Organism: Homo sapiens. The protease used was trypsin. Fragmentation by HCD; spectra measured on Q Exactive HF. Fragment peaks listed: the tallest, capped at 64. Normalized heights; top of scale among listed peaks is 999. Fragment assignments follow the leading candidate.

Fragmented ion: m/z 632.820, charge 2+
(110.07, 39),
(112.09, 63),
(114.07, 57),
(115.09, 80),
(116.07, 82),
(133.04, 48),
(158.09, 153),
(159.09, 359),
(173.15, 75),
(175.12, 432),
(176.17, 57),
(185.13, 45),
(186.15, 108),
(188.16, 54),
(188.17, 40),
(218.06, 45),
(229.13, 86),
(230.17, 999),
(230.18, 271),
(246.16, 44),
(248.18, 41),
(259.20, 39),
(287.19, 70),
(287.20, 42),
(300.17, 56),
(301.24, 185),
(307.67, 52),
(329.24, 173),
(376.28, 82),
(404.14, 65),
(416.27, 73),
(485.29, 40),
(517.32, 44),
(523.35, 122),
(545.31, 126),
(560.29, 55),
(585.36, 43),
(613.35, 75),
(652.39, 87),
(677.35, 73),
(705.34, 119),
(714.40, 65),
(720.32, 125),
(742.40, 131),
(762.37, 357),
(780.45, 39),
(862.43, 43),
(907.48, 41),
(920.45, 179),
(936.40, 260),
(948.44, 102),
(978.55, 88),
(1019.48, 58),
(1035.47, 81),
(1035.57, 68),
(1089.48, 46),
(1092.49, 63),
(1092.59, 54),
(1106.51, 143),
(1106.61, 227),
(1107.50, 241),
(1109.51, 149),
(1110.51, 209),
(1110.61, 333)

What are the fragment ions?
230.17 -> cleaved tag; 175.12 -> y1; 159.09 -> imm. W; 762.37 -> b5; 936.40 -> y8; 301.24 -> a1; 920.45 -> a6; 329.24 -> b1; 158.09 -> y1-NH3; 545.31 -> b3; 720.32 -> y6; 705.34 -> b4; 948.44 -> b6; 229.13 -> y2-NH3; 677.35 -> a4; 416.27 -> b2; 404.14 -> internal-C(cam)GW; 112.09 -> imm. R-NH3; 1019.48 -> b7; 300.17 -> y3-NH3; 560.29 -> y5; 133.04 -> imm. C(cam); 246.16 -> y2; 517.32 -> a3

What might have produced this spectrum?
(tmt)-VSEC(cam)GWAAR
Estimated confidence: 0.99

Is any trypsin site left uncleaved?
No missed cleavages.

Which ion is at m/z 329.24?
You are looking at b1 at m/z 329.24, which corresponds to the first residue (V), charge 1+.

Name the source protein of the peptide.
Cyclin-G-associated kinase (GAK, O14976), residues 469 to 477.